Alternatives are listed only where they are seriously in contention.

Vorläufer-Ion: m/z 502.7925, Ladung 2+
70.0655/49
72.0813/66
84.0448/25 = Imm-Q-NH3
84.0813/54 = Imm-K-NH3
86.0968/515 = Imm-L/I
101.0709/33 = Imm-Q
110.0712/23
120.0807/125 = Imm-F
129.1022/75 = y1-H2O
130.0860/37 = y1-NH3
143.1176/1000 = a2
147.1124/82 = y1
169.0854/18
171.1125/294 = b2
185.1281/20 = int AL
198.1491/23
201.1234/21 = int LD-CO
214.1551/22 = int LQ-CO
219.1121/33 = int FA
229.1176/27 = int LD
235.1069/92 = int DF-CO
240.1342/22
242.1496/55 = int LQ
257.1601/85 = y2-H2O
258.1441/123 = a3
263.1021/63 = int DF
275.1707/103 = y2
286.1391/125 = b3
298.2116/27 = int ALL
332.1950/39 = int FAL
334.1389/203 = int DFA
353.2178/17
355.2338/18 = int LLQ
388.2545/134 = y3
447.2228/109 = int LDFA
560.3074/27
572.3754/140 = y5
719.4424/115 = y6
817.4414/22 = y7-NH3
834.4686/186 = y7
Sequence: GLDFALLQK
Est. probability: 99%
Modifications: none
Elemental formula: C47H77N11O13
Calculated mass: 1003.5702 Da
Intensity explained: 94%
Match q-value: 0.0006
Protein match: Protein Red (Ik, Q9Z1M8)
Organism: Mus musculus
Order not shown by the fragments: G1-L2, A5-L6

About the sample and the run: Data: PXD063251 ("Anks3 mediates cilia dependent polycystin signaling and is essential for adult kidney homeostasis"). Sample origin: Mus musculus. Sample conditions: strain: Pkd1 flox/flox; Pax8rtTA; TetOCre; material: primary kidney cell culture; extract: anti-Anks3 immunoprecipitate, 75 kDa gel band. The protease here was trypsin. MS/MS acquired on Q Exactive Plus.